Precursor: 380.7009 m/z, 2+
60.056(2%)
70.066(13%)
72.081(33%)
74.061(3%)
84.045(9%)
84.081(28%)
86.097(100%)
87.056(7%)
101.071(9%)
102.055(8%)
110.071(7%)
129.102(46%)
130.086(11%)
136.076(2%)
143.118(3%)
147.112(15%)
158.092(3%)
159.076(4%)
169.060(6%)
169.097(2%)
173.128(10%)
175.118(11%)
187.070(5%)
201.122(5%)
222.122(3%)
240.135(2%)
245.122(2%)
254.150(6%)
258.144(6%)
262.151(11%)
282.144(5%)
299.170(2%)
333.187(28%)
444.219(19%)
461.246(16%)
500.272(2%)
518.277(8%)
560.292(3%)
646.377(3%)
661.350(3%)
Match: EGLQASR (very high, 99%)
Theoretical neutral mass: 759.3875 Da
Mass error: -0.4 ppm
Explained intensity: 52%
From protein: Probable phospholipid-transporting ATPase DNF3 (DNF3, Q12674)
Observed mass: 759.387 Da
Peak labels: 86.097 = immonium L/I; 333.187 = y3; 444.219 = y4-NH3; 461.246 = y4; 175.118 = y1; 262.151 = y2; 84.045 = immonium E-H2O; 101.071 = immonium Q; 102.055 = a1; 169.060 = b2-H2O; 187.070 = b2; 282.144 = b3-H2O; 159.076 = a2; 222.122 = y4-H2O++; 158.092 = y1-NH3; 245.122 = y2-NH3; 299.170 = internal GLQ

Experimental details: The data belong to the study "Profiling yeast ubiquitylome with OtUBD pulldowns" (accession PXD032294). The sample under study is from Saccharomyces cerevisiae. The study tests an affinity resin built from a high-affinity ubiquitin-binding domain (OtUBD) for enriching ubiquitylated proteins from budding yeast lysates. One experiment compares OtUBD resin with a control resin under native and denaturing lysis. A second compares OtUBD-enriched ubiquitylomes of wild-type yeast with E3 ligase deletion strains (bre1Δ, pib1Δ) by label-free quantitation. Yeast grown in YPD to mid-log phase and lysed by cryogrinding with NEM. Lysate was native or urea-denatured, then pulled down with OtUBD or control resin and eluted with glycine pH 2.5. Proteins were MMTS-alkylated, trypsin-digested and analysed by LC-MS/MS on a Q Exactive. Experimental condition: material: whole cell lysate, affinity pulldown eluate; medium: YPD; time: mid-exponential phase. Digestion: trypsin. What were the spectra measured on? Q Exactive.